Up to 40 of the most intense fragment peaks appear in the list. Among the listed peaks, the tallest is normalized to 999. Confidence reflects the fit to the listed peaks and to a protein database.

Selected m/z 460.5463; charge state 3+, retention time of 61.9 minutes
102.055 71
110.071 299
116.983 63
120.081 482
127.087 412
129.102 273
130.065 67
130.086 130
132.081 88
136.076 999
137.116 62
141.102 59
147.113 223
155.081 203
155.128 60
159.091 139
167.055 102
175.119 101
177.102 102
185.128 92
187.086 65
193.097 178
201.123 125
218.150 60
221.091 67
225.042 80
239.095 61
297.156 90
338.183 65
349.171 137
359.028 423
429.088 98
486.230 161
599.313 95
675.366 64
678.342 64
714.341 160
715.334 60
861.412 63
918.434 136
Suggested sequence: GPSGYGFN[Deamidated]LHSDK
Assignment confidence: 0.99
PTMs: deamidation on N8; Formula: C61H86N16O21; Explained intensity: 65%; Protein: Na(+)/H(+) exchange regulatory cofactor NHE-RF1 (NHERF1, O14745); Species: Homo sapiens
Peaks accounted for:
102.055 71 ?
110.071 299 Imm-H
116.983 63 ?
120.081 482 Imm-F
127.087 412 a2
129.102 273 y1-H2O
130.065 67 ?
130.086 130 y1-NH3
132.081 88 ?
136.076 999 Imm-Y
137.116 62 ?
141.102 59 ?
147.113 223 y1
155.081 203 b2
155.128 60 ?
159.091 139 ?
167.055 102 ?
175.119 101 ?
177.102 102 ?
185.128 92 ?
187.086 65 ?
193.097 178 int GY-CO
201.123 125 ?
218.150 60 ?
221.091 67 int GY
225.042 80 ?
239.095 61 ?
297.156 90 ?
338.183 65 int LHS
349.171 137 y3
359.028 423 ?
429.088 98 ?
486.230 161 y4
599.313 95 y5
675.366 64 ?
678.342 64 ?
714.341 160 y6
715.334 60 ?
861.412 63 y7
918.434 136 y8

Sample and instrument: The origin of the sample is Homo sapiens. Conditions of this sample: material: breast tumour tissue (FFPE) spiked with super-SILAC mix. Proteins were proteolysed with trypsin. Note that fragmentation was by HCD.